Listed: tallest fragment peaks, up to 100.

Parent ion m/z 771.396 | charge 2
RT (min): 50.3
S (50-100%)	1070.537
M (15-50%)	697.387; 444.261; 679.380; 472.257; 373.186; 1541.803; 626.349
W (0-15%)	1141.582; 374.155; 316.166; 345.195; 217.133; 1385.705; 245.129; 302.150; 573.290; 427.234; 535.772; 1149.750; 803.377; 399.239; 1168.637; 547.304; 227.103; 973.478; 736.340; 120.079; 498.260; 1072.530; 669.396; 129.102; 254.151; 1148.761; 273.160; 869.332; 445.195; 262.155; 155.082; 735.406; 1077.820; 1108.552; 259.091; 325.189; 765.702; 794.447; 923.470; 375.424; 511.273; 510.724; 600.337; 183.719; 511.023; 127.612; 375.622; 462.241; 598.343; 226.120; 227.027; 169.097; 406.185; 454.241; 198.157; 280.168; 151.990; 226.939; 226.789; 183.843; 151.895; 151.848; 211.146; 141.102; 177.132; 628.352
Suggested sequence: VGPFAPGITEKAPEE (prob. 0.99)
Mods: none; Formula: C70H108N16O23; Calculated monoisotopic mass: 1540.7773 Da; Cleavages seen: 9 of 14; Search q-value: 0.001; Protein: Perilipin-3 (PLIN3, O60664); Order not shown by the fragments: V1-G2, G7-I8, T9-E10, P13-E15
Peak annotations: immonium F (120.08), a2 (129.10), internal APG (226.12), b3 (254.15), y2-18 (259.09), internal GPF (302.15), internal PFA (316.17), internal GPFA (373.19), y3 (374.16), a5 (444.26), y4 (445.20), b5-18 (454.24), b5 (472.26), internal PGITE (498.26), y10^2 (535.77), y5 (573.29), internal PGITEK (626.35), y7 (803.38), y9 (973.48), y10 (1070.54), y11 (1141.58), b12 (1168.64), y13 (1385.71)

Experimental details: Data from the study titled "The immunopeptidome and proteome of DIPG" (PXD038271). The sample material stems from Homo sapiens. Keep in mind that nobody digested this sample with a protease before measuring it.